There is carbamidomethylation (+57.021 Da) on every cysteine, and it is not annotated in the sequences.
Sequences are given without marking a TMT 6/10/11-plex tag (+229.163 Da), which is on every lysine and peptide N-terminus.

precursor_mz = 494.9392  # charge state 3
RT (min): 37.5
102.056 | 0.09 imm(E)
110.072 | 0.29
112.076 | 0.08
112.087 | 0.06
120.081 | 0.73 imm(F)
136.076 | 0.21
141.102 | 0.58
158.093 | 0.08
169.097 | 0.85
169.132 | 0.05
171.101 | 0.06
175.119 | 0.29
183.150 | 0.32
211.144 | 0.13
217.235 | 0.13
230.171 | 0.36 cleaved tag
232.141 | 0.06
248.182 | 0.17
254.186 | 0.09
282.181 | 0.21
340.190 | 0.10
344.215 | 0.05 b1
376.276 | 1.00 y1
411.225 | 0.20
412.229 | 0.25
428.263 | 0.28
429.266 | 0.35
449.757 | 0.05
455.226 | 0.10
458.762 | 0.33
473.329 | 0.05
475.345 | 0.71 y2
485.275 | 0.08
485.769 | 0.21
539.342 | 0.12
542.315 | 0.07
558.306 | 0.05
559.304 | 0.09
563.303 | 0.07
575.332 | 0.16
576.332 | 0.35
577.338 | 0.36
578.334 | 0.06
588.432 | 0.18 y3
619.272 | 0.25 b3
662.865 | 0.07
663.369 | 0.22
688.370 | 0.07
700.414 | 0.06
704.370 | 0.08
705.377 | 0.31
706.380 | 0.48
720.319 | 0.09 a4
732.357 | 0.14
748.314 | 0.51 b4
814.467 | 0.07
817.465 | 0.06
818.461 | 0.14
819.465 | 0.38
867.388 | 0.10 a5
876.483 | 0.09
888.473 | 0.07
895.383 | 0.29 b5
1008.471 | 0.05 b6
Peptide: NCDEFLVK
Chance of being right: 0.99
Could also be: nothing close
PTMs: only the fixed ones; Molecular formula: C60[13C]8H109N13[15N]2O19S; Monoisotopic mass: 1481.7954 Da; Precursor mass error: +0.3 ppm; Cleavages seen: 6 of 7; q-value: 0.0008; Source protein: Cytoplasmic aconitate hydratase (Aco1, Q63270); Residues: 49-56; Order not fixed by the main ion series: C2-D3

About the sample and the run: The sample was prepared from Rattus norvegicus. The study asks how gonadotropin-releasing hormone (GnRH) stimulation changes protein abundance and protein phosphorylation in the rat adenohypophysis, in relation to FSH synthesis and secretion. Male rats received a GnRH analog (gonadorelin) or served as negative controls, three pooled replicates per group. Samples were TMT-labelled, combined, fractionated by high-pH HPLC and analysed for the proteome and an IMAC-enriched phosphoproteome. The protein sample was treated with trypsin for digestion. Spectra were acquired by HCD fragmentation; the instrument was Q Exactive HF.